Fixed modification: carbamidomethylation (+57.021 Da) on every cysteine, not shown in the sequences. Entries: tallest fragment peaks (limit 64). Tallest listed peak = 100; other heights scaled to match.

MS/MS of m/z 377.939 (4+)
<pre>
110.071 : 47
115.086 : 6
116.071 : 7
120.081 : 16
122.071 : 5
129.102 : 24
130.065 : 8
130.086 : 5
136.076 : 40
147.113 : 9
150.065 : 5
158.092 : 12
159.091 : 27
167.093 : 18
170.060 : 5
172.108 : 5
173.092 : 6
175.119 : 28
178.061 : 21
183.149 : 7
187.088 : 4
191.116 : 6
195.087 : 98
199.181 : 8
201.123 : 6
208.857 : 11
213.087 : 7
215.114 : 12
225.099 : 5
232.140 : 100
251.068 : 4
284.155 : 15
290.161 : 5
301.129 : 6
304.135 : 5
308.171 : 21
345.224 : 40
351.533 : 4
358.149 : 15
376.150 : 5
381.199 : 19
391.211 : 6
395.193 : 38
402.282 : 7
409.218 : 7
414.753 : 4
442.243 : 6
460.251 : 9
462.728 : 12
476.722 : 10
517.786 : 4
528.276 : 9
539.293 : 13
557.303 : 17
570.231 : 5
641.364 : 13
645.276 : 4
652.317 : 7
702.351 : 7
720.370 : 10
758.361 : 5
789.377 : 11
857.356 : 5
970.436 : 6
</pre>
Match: GHLTWGHYPDLGR, almost certain
Mods: none
Formula: C69H97N21O18
Intensity explained: 68%
Neutral mass: 1507.727 Da
Order not shown by the fragments: G1-H2, W5-G6
Peak labels: 175.119 is y_1, 232.140 is y_2, 345.224 is y_3, 460.251 is y_4, 557.303 is y_5, 720.370 is y_6, 195.087 is b_2, 308.171 is b_3, 409.218 is b_4, 652.317 is b_6, 789.377 is b_7, 395.193 is b_7²⁺, 476.722 is b_8²⁺, 158.092 is y_1-NH3, 215.114 is y_2-NH3, 442.243 is y_4-H2O, 539.293 is y_5-H2O, 702.351 is y_6-H2O, 290.161 is b_3-H2O, 391.211 is b_4-H2O, 167.093 is a_2, 213.087 is internal-PD, 301.129 is internal-HY, 358.149 is internal-GHY, 376.150 is internal-YPD, 110.071 is imm(H), 136.076 is imm(Y), 159.091 is imm(W)

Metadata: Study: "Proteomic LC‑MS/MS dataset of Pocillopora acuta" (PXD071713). The origin of the sample is Pocillopora acuta. Sample details: material: whole larvae (pool of 10); time: stage 4 settler. Digested with trypsin. Tandem mass spectra were obtained on Q Exactive HF by means of HCD fragmentation.